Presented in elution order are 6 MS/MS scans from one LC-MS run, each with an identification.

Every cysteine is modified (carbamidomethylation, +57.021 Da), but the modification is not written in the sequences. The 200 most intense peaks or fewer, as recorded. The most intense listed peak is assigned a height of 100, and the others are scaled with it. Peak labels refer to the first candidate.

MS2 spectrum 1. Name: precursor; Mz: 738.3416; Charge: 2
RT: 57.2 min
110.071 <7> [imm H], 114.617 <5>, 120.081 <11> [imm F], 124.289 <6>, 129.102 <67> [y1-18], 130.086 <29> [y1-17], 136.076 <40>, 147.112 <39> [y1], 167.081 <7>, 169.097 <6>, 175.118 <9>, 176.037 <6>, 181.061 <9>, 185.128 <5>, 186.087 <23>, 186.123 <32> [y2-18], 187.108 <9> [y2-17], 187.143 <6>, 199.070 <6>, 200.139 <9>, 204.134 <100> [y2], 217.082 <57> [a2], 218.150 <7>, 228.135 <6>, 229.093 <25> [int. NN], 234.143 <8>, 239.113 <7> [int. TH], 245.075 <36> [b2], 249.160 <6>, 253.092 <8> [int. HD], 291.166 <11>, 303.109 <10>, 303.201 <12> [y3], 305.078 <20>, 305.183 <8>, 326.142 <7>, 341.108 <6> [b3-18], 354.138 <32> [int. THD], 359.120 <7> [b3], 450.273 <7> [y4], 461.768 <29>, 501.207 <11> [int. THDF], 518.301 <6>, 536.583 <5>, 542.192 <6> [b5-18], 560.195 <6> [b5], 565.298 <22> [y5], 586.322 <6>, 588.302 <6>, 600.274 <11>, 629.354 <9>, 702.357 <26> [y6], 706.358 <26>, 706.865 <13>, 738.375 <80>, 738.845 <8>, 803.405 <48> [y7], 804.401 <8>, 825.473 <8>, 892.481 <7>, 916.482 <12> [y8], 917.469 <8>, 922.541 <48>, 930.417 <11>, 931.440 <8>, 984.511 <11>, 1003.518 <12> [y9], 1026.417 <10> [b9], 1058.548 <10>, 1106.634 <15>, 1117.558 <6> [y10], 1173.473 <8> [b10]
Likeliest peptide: DENNSITHDFVGK 99%
Mass error: -0.1 ppm
Measured neutral mass: 1474.669 Da
Residues the ladder does not order: D1-E2

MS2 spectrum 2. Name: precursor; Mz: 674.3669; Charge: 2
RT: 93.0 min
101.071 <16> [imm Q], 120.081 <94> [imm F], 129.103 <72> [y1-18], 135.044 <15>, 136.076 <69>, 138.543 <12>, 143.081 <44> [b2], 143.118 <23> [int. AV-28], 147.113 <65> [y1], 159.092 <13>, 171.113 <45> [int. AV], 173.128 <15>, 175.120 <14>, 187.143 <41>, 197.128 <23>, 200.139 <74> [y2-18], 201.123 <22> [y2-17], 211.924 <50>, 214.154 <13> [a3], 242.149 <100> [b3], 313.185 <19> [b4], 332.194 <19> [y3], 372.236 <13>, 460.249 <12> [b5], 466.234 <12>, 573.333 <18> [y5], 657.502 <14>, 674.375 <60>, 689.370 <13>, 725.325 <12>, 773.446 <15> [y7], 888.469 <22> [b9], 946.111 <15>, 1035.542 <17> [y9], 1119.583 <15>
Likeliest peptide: AAVAFDTVLQNAK 99%
Mass error: -0.1 ppm
Measured neutral mass: 1346.719 Da
Residues the ladder does not order: T7-V8, N11-A12

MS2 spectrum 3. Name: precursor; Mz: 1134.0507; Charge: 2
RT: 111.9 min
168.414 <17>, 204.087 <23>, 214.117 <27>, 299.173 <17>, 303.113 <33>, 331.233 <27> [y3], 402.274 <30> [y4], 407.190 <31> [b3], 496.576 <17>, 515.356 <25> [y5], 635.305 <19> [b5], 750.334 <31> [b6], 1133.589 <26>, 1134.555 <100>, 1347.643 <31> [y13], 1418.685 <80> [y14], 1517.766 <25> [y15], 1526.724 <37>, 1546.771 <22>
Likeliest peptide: KYDLDDVAGTSDIDDELAALK 90%
Mass error: +0.7 ppm
Measured neutral mass: 2266.087 Da
Residues the ladder does not order: K1-D3, L4-D5, G9-E16, A19-K21

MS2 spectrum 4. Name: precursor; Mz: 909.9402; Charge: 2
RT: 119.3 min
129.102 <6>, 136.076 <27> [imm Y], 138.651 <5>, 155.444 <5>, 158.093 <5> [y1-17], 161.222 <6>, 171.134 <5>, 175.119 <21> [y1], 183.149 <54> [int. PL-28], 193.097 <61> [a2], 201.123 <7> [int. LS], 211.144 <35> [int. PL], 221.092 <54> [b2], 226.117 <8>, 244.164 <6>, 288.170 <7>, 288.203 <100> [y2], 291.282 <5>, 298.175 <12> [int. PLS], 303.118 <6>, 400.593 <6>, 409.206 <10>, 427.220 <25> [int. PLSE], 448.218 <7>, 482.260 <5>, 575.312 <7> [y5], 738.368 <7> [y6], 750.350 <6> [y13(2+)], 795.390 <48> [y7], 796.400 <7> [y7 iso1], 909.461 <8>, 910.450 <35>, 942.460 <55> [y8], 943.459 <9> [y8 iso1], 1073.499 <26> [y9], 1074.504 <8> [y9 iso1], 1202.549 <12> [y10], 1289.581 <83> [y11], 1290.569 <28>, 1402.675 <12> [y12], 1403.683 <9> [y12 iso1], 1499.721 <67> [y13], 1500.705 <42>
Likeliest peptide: GYVPLSEMFGYATDLR 99%
Mass error: +0.0 ppm
Measured neutral mass: 1817.866 Da
Residues the ladder does not order: G1-Y2, A12-D14

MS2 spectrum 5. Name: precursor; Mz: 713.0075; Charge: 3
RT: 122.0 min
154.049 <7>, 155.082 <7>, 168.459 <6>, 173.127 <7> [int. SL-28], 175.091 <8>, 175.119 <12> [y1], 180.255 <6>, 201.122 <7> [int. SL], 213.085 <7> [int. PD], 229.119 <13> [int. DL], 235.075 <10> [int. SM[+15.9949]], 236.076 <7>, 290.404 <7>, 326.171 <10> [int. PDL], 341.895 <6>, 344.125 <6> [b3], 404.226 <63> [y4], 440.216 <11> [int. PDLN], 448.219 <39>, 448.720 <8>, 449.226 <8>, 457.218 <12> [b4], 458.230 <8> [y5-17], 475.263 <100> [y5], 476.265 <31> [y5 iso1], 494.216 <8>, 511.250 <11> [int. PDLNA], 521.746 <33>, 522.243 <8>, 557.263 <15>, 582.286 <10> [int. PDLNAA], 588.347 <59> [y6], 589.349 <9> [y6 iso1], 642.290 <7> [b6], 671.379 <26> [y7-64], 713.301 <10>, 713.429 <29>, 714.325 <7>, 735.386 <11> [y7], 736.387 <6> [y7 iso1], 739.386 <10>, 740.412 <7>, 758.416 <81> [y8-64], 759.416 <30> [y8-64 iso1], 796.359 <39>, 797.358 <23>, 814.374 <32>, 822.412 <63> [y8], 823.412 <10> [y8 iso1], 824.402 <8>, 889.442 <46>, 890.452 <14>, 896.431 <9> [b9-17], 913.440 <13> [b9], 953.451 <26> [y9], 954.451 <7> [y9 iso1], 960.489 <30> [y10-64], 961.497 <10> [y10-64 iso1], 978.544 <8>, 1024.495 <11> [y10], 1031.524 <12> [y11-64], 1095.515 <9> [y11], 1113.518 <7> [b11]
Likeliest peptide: MPDLNAASLEAAMSM[+15.9949]IAGTAR 99%
Mass error: -0.3 ppm
Measured neutral mass: 2136.001 Da
Residues the ladder does not order: M1-D3, N5-A6, A7-L9, G18-A20

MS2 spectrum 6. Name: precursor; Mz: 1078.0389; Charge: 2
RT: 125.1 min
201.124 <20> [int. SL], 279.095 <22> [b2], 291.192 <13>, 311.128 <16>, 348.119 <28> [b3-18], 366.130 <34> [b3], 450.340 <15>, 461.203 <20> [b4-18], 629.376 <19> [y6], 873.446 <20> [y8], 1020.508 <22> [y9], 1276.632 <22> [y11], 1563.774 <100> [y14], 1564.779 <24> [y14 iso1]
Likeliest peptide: YDSLISSLQQFEDVVAANR 90%
Mass error: +1.8 ppm
Measured neutral mass: 2154.063 Da
Residues the ladder does not order: Y1-D2, S6-L8, E12-D13, V14-R19

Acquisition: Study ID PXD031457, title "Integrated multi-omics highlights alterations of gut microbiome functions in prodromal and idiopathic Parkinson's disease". Digestion was done with trypsin. Data were collected on Q Exactive HF.